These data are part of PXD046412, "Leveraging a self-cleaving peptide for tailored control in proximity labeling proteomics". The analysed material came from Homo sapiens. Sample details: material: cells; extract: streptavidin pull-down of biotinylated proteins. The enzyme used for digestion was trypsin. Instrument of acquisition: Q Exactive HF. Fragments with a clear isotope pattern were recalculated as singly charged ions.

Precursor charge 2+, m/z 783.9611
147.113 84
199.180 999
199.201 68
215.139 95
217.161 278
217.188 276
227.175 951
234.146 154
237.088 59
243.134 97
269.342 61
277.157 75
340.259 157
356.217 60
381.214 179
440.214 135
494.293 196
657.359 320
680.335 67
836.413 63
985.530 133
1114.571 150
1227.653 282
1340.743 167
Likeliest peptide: LIILENTIYLFSK
Posterior probability: 0.99
Elemental formula: C76H123N15O20
Theoretical neutral mass: 1565.9069 Da
Intensity explained: 79%
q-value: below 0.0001
Protein match: Methylcrotonoyl-CoA carboxylase subunit alpha, mitochondrial (MCCC1, Q96RQ3)
Position in protein: 611-623
Organism: Homo sapiens
Precursor neutral mass: 1565.908 Da
Order not fixed by the main ion series: N6-I8
Labelled peaks: 147.113 [y1 +K]; 234.146 [y2 +S]; 381.214 [y3 +F]; 494.293 [y4 +L]; 657.359 [y5 +Y]; 985.530 [y8 +NTI]; 1114.571 [y9 +E]; 1227.653 [y10 +L]; 1340.743 [y11 +I]; 227.175 [b2 +LI]; 340.259 [b3 +I]; 199.180 [a2]; 215.139 [internal TI]; 243.134 [internal LE]; 356.217 [internal ILE]